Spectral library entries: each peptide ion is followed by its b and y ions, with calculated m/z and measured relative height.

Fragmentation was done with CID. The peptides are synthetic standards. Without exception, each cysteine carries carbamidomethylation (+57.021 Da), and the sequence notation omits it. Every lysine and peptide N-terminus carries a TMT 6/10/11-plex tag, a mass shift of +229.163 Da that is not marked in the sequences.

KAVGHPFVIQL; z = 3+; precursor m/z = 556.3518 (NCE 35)
1) 260.160 [6] y2
2) 373.245 [4] y3
3) 476.311 [41] b5^2
4) 540.814 [2] y10^2
5) 598.371 [24] b7^2
6) 647.905 [69] b8^2
7) 704.447 [100] b9^2
8) 716.434 [6] y6
9) 768.477 [10] b10^2

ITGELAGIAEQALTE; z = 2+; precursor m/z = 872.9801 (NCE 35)
1) 343.254 [2] b1
2) 362.192 [2] y3
3) 433.229 [2] y4
4) 561.288 [3] y5
5) 630.366 [5] b4
6) 690.330 [5] y6
7) 743.450 [18] b5
8) 761.368 [48] y7
9) 814.487 [19] b6
10) 931.473 [11] y9
11) 984.593 [100] b8
12) 1002.510 [6] y10
13) 1055.630 [16] b9
14) 1115.594 [3] y11
15) 1184.672 [13] b10
16) 1312.731 [10] b11
17) 1383.768 [11] b12
18) 1402.706 [3] y14
19) 1496.852 [3] b13

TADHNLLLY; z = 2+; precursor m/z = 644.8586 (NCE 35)
1) 295.165 [2] y2
2) 384.696 [14] b5^2
3) 441.238 [52] b6^2
4) 497.780 [100] b7^2
5) 517.282 [2] b3
6) 554.322 [78] b8^2
7) 654.341 [1] b4
8) 768.384 [1] b5
9) 881.468 [5] b6
10) 994.552 [4] b7

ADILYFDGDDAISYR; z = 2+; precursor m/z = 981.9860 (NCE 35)
1) 301.207 [3] b1
2) 338.182 [2] y2
3) 416.234 [62] b2
4) 425.214 [8] y3
5) 529.318 [31] b3
6) 579.757 [1] y10^2
7) 609.336 [76] y5
8) 642.402 [45] b4
9) 724.362 [67] y6
10) 805.466 [34] b5
11) 839.389 [10] y7
12) 896.411 [100] y8
13) 952.534 [21] b6
14) 1011.438 [18] y9
15) 1067.561 [95] b7
16) 1124.583 [4] b8
17) 1158.506 [25] y10
18) 1239.609 [47] b9
19) 1321.570 [29] y11
20) 1354.636 [49] b10
21) 1425.674 [4] b11
22) 1434.654 [22] y12
23) 1538.758 [10] b12
24) 1547.738 [28] y13
25) 1625.790 [1] b13
26) 1662.765 [4] y14
27) 1788.853 [2] b14

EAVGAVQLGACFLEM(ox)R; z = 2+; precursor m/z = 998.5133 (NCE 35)
1) 359.213 [25] b1
2) 430.250 [50] b2
3) 529.318 [75] b3
4) 586.340 [50] b4
5) 657.377 [75] b5
6) 756.445 [75] b6
7) 884.504 [100] b7
8) 1240.581 [25] y10
9) 1467.708 [50] y13
10) 1674.872 [25] b14

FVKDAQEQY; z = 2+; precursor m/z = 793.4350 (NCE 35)
1) 377.239 [7] b1
2) 439.182 [3] y3
3) 474.800 [76] b4^2
4) 476.307 [7] b2
5) 510.318 [6] b5^2
6) 574.347 [26] b6^2
7) 638.869 [61] b7^2
8) 702.898 [100] b8^2
9) 753.305 [1] y6
10) 833.565 [3] b3
11) 948.592 [19] b4
12) 1019.629 [4] b5
13) 1110.563 [6] y7
14) 1147.688 [6] b6
15) 1209.631 [6] y8
16) 1276.730 [6] b7

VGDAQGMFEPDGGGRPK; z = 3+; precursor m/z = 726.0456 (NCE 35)
1) 329.239 [4] b1
2) 343.729 [1] y4^2
3) 372.240 [1] y5^2
4) 376.276 [7] y1
5) 386.260 [2] b2
6) 400.751 [100] y6^2
7) 458.264 [2] y7^2
8) 473.328 [21] y2
9) 501.287 [34] b3
10) 506.790 [51] y8^2
11) 571.312 [5] y9^2
12) 572.324 [5] b4
13) 629.430 [2] y3
14) 644.846 [5] y10^2
15) 686.451 [1] y4
16) 700.383 [8] b5
17) 710.366 [6] y11^2
18) 738.877 [6] y12^2
19) 743.473 [1] y5
20) 757.404 [11] b6
21) 800.494 [13] y6
22) 802.906 [3] y13^2
23) 838.425 [55] y14^2
24) 852.404 [9] b15^2
25) 888.445 [15] b7
26) 895.938 [2] y15^2
27) 900.930 [1] b16^2
28) 915.521 [5] y7
29) 924.449 [11] y16^2
30) 1012.574 [20] y8
31) 1035.513 [6] b8
32) 1141.616 [2] y9
33) 1164.556 [20] b9
34) 1288.685 [2] y10
35) 1376.635 [19] b11

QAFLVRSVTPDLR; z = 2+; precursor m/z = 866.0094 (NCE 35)
1) 288.203 [37] y2
2) 358.229 [1] b1
3) 429.266 [1] b2
4) 500.283 [1] y4
5) 576.334 [2] b3
6) 689.418 [2] b4
7) 700.399 [2] y6
8) 722.411 [10] b11^2
9) 778.954 [3] b12^2
10) 787.431 [9] y7
11) 788.487 [19] b5
12) 944.588 [2] b6
13) 1130.688 [1] b8
14) 1231.736 [3] b9
15) 1443.816 [100] b11
16) 1556.900 [3] b12

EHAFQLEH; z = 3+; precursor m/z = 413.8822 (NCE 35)
1) 156.077 [41] y1
2) 248.639 [67] b2^2
3) 263.635 [2] y4^2
4) 284.158 [60] b3^2
5) 285.119 [7] y2
6) 337.169 [17] y5^2
7) 357.692 [35] b4^2
8) 359.213 [21] b1
9) 372.687 [19] y6^2
10) 398.203 [31] y3
11) 421.722 [95] b5^2
12) 441.217 [2] y7^2
13) 478.264 [51] b6^2
14) 496.272 [100] b2
15) 526.262 [38] y4
16) 542.785 [91] b7^2
17) 567.309 [43] b3
18) 673.330 [44] y5
19) 714.377 [15] b4
20) 744.367 [14] y6
21) 842.436 [4] b5

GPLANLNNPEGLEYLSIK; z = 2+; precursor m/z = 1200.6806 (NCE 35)
1) 376.276 [20] y1
2) 384.244 [2] b2
3) 489.360 [11] y2
4) 497.328 [17] b3
5) 568.366 [25] b4
6) 576.392 [47] y3
7) 682.409 [32] b5
8) 689.476 [18] y4
9) 795.493 [24] b6
10) 852.539 [43] y5
11) 909.536 [37] b7
12) 981.582 [23] y6
13) 1023.578 [100] b8
14) 1057.588 [6] y17^2
15) 1094.666 [6] y7
16) 1120.631 [4] b9
17) 1151.687 [50] y8
18) 1249.674 [31] b10
19) 1280.730 [5] y9
20) 1306.695 [9] b11
21) 1377.783 [89] y10
22) 1419.779 [17] b12
23) 1491.826 [25] y11
24) 1548.822 [26] b13
25) 1605.869 [25] y12
26) 1711.885 [16] b14
27) 1718.953 [13] y13
28) 1824.969 [23] b15
29) 1832.996 [19] y14
30) 1904.033 [8] y15
31) 1912.001 [8] b16

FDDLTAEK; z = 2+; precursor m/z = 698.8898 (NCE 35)
1) 376.276 [30] y1
2) 377.239 [10] b1
3) 492.266 [44] b2
4) 505.318 [12] y2
5) 510.774 [4] y7^2
6) 576.355 [16] y3
7) 607.292 [100] b3
8) 677.403 [47] y4
9) 720.377 [12] b4
10) 790.487 [81] y5
11) 821.424 [10] b5
12) 892.461 [9] b6
13) 905.514 [40] y6
14) 1020.541 [15] y7
15) 1021.504 [26] b7